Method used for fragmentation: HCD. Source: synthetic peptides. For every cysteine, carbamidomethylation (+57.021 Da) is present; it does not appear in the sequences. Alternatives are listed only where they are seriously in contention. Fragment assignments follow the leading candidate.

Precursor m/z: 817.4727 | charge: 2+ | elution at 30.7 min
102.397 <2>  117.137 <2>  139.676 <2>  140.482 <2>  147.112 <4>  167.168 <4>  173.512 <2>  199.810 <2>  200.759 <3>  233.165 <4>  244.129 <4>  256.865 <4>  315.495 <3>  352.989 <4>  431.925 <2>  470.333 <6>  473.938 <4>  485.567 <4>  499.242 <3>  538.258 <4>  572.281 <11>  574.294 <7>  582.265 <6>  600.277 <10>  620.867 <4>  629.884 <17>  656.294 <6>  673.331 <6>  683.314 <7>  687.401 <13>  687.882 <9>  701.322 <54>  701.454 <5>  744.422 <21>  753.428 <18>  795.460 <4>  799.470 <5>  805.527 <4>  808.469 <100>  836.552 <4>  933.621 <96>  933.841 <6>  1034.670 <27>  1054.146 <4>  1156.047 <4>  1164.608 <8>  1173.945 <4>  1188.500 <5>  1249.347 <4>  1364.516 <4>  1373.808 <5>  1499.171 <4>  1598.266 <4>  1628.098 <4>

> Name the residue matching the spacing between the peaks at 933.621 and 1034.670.
The gap is 101.049, which matches threonine (T), residue mass 101.048.

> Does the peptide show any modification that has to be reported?
No, nothing to report.

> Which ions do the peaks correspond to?
147.112	y1 +K
470.333	y4 +PIL
933.621	y8
1034.670	y9 +T
629.884	y11^2+ +SH
687.401	y12^2+ +D
600.277	b5
701.322	b6 +T
1164.608	b10
687.882	b12^2+ +PI
744.422	b13^2+ +L
582.265	b5-H2O
683.314	b6-H2O
574.294	b10-NH3^2+
233.165	a2
572.281	a5
673.331	a6
808.469	p-H2O^2+

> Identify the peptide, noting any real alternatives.
FIDSHTPPLRPILK - very strong